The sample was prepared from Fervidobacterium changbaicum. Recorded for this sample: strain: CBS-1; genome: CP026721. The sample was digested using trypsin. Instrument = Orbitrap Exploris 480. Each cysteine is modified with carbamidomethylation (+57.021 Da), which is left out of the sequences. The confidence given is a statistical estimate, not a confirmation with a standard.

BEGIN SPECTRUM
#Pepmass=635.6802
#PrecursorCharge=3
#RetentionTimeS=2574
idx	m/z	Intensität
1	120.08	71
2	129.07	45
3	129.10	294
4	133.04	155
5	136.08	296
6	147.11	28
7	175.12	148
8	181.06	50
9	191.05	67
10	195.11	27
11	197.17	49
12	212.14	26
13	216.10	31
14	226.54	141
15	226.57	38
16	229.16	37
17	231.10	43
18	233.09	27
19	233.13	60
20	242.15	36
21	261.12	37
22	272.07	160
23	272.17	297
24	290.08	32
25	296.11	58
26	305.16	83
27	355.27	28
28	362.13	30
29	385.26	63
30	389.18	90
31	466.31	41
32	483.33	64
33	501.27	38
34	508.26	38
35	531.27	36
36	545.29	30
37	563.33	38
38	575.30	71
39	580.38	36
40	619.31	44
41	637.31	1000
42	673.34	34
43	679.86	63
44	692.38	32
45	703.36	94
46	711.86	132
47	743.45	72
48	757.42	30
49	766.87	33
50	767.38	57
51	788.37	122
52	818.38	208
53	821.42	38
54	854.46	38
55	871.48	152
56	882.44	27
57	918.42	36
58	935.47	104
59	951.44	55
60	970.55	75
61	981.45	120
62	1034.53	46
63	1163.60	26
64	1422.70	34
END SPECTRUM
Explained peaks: y1 147.11; y4 563.33; y5 692.38; y6 821.42; y7 935.47; y8 1034.53; y11 1422.70; y11^2+ 711.86; b3 355.27; b4 483.33; b5 580.38; b6 743.45; y1-H2O 129.10; y6-CH4SO 757.42; y7-NH3 918.42; y11-CH4SO^2+ 679.86; y12-H2O^2+ 766.87; y12-NH3^2+ 767.38; b4-NH3 466.31; Imm-Y 136.08
Proposed peptide: KLLQPYQVNEELM[Oxidation]RK (prob. 0.99)
Elemental formula: C84H141N23O25S; Calculated mass: 1904.0190 Da; Error: -0.1 ppm; Matched intensity: 27%; Backbone bonds with an ion: 10 of 14; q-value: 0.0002; Species: Fervidobacterium changbaicum; Neutral mass: 1904.019 Da; Residues the ladder does not order: K1-L3, L12-R14